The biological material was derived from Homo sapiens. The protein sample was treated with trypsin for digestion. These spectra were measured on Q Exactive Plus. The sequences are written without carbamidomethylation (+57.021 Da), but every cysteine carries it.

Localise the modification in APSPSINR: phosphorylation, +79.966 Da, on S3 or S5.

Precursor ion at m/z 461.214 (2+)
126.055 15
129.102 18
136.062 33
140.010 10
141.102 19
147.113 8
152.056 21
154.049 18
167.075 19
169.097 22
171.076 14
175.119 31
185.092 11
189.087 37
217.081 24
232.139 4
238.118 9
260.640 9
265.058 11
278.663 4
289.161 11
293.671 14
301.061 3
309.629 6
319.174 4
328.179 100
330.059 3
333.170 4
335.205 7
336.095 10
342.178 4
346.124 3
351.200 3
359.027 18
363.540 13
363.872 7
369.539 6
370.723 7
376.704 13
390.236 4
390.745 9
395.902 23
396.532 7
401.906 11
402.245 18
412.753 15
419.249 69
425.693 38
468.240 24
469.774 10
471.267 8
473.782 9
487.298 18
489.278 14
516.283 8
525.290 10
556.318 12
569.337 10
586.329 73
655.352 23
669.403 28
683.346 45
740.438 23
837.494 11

The modification is placed on S3, which gives APS[+79.9663]PSINR. Modification at S3 explains y5^2+ at 293.671, y4 at 489.278 and y5 at 586.329; modification at S5 does not.

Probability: 0.99
Identified fragments: 141.10 a2, 169.10 b2, 175.12 y1, 238.12 b3-98, 289.16 y2, 293.67 y5^2+, 328.18 y6-98^2+, 336.10 b3, 376.70 y7-98^2+, 402.25 y3, 425.69 y7^2+, 471.27 y4-18, 489.28 y4, 586.33 y5, 655.35 y6-98